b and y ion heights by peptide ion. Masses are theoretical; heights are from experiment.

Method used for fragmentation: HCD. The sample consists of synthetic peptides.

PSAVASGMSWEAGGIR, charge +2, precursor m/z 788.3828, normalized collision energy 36
1221.568, 1000 "y12"
256.129, 930 "b3"
1150.531, 800 "y11"
1063.499, 470 "y10"
875.437, 320 "y8"
185.092, 280 "b2"
473.283, 250 "y5"
788.405, 250 "y7"
355.198, 240 "b4"
1320.636, 240 "y13"
175.119, 210 "y1"
1006.477, 160 "y9"
1391.674, 130 "y14"
1478.706, 130 "y15"
402.246, 90 "y4"
602.326, 90 "y6"
426.235, 30 "b5"
288.203, 20 "y2"
345.224, 20 "y3"

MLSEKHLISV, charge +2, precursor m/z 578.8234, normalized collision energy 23
476.768, 1000 "b8++"
912.515, 770 "y8"
205.118, 640 "y2"
520.284, 640 "b9++"
952.528, 640 "b8"
245.132, 400 "b2"
839.444, 370 "b7"
456.761, 310 "y8++"
420.226, 270 "b7++"
513.303, 170 "y9++"
318.202, 120 "y3"
1025.599, 100 "y9"
696.440, 90 "y6"
568.345, 70 "y5"
726.360, 70 "b6"
825.483, 70 "y7"
332.164, 40 "b3"
431.286, 30 "y4"
461.206, 30 "b4"
118.086, 20 "y1"
363.684, 20 "b6++"
589.301, 20 "b5"

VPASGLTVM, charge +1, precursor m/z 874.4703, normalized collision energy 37
197.128, 1000 "b2"
268.166, 428 "b3"
412.219, 428 "b5"
355.198, 381 "b4"
525.303, 238 "b6"
626.351, 206 "b7"
249.127, 175 "y2"
150.058, 95 "y1"
725.419, 48 "b8"
775.402, 48 "y8"
350.174, 32 "y3"

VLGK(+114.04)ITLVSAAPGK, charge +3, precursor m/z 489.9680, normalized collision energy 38
301.187, 1000 "y3"
530.293, 310 "y6"
372.224, 180 "y4"
204.134, 150 "y2"
629.362, 120 "y7"
213.160, 90 "b2"
147.113, 80 "y1"
443.261, 70 "y5"
726.451, 60 "b6"
843.493, 50 "y9"
512.319, 40 "b4"
625.403, 30 "b5"
742.446, 30 "y8"
839.535, 30 "b7"
956.578, 20 "y10"
513.321, 10 "b9++"

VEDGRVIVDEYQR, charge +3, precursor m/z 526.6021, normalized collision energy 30
675.344, 1000 "y11++"
739.865, 770 "y12++"
617.831, 290 "y10++"
710.310, 180 "y5"
229.118, 150 "b2"
595.283, 130 "y4"
769.420, 90 "b7"
466.241, 80 "y3"
809.379, 80 "y6"
656.336, 70 "b6"
175.119, 40 "y1"
328.672, 30 "b6++"
303.178, 20 "y2"
385.214, 20 "b7++"
557.268, 20 "b5"
344.145, 10 "b3"
922.463, 10 "y7"
1021.531, 10 "y8"

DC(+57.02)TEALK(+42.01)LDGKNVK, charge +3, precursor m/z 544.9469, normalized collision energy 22
679.388, 1000 "y12++"
628.864, 260 "y11++"
276.065, 170 "b2"
564.343, 140 "y10++"
472.282, 90 "y8++"
528.824, 50 "y9++"
377.113, 20 "b3"
759.403, 10 "y13++"
773.452, 10 "y7"

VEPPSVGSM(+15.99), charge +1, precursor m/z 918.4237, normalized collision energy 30
690.313, 1000 "y7"
593.260, 80 "y6"
609.324, 60 "b6"
229.118, 30 "b2"
409.175, 30 "y4"
253.085, 20 "y2"
310.107, 20 "y3"
666.346, 20 "b7"
166.053, 10 "y1"
423.224, 10 "b4"
496.207, 10 "y5"
753.378, 10 "b8"

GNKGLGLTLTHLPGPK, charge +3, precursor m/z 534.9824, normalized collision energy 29
301.187, 1000 "y3"
652.390, 830 "y13++"
398.240, 550 "y4"
749.430, 440 "y7"
648.383, 370 "y6"
716.438, 310 "y14++"
567.338, 300 "y11++"
741.425, 230 "b8"
375.219, 220 "y7++"
680.391, 220 "b14++"
862.515, 170 "y8"
324.695, 160 "y6++"
623.880, 160 "y12++"
963.562, 150 "y9"
147.113, 130 "y1"
244.166, 130 "y2"
482.285, 130 "y9++"
431.761, 120 "y8++"
603.354, 120 "b12++"
640.378, 100 "b7"
172.072, 70 "b2"
527.294, 70 "b6"
546.812, 70 "b11++"
470.272, 60 "b5"
371.216, 50 "b8++"
357.188, 40 "b4"
854.509, 30 "b9"
1133.668, 30 "y11"

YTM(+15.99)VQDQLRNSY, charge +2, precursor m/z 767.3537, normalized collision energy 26
1023.485, 1000 "y8"
895.427, 710 "y7"
1122.554, 680 "y9"
539.257, 530 "y4"
412.154, 500 "b3"
780.400, 300 "y6"
511.222, 280 "b4"
652.341, 280 "y5"
1269.589, 250 "y10"
676.817, 240 "b11++"
635.298, 220 "y10++"
265.118, 150 "b2"
685.822, 150 "y11++"
1151.551, 140 "b9"
639.281, 120 "b5"
633.301, 110 "b10++"
269.113, 90 "y2"
754.308, 80 "b6"
383.156, 70 "y3"
576.279, 70 "b9++"
995.450, 70 "b8"
882.366, 60 "b7"
1265.594, 50 "b10"
182.081, 40 "y1"
1370.637, 40 "y11"
561.781, 20 "y9++"
1352.626, 20 "b11"

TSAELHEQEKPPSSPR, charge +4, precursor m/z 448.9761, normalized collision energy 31
640.341, 1000 "y6"
320.674, 920 "y6++"
543.289, 810 "y5"
449.243, 530 "y8++"
646.323, 310 "y11++"
535.606, 280 "y14+++"
564.616, 230 "y15+++"
272.148, 160 "y5++"
431.218, 160 "y11+++"
577.794, 140 "y10++"
189.087, 130 "b2"
702.865, 120 "y12++"
767.386, 120 "y13++"
446.236, 110 "y4"
175.119, 90 "y1"
468.913, 90 "y12+++"
511.927, 60 "y13+++"
359.204, 40 "y3"
384.722, 40 "y7++"
897.479, 30 "y8"
1025.537, 30 "y9"
513.272, 20 "y9++"
540.262, 20 "b15+++"
802.905, 20 "y14++"
1154.580, 20 "y10"

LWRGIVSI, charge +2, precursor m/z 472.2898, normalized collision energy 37
132.102, 1000 "y1"
219.134, 770 "y2"
626.377, 600 "b5"
725.446, 350 "b6"
513.293, 240 "b4"
812.478, 210 "b7"
456.272, 200 "b3"
830.488, 200 "y7"